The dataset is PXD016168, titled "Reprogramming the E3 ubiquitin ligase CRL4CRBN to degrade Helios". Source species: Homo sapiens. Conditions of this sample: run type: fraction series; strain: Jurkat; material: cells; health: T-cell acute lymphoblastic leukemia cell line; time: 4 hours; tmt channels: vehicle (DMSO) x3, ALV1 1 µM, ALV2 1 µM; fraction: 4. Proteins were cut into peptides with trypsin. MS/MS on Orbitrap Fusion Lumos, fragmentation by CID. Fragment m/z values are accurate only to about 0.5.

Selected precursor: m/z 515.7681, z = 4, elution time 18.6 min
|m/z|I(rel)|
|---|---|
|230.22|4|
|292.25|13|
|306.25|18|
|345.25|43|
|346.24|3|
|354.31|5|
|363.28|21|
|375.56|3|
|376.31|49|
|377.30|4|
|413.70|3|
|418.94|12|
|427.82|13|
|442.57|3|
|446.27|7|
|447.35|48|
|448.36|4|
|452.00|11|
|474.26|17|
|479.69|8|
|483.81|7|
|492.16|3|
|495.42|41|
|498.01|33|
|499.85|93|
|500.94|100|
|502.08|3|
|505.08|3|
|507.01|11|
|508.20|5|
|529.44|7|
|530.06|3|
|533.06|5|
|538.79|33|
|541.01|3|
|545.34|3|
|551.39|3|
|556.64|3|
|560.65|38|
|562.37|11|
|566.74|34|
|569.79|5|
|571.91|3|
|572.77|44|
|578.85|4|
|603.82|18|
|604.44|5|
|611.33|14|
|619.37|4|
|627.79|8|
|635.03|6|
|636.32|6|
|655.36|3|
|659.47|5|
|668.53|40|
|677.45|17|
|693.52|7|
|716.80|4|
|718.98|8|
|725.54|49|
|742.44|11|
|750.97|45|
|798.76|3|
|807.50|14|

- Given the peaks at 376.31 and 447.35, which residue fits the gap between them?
  Gap: 71.04 | Match: alanine (A) | Residue mass: 71.04

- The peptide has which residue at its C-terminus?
  Residue: lysine (K).

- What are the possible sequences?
    (tmt)-DEHNEERDVM(ox)LAK(tmt)	99%

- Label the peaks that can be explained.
  b3^2 306.25; b1 345.25; b4^2 363.28; y1 376.31; y1 iso1 377.30; b8^3 or b5-H2O^2 418.94; b5^2 427.82; y2 447.35; y2 iso1 448.36; b2 474.26; b10^3 500.94; y12^3 572.77; y8^2 603.82; b3 611.33; b8^2 627.79; y9^2 668.53; b9^2 677.45; y10^2 725.54; b10^2 750.97; b11^2 807.50

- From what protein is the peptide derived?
  DNA replication licensing factor MCM5 (MCM5, P33992), residues 522 to 534.

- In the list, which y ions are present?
  y1, y2, y8, y9, y10 and y12.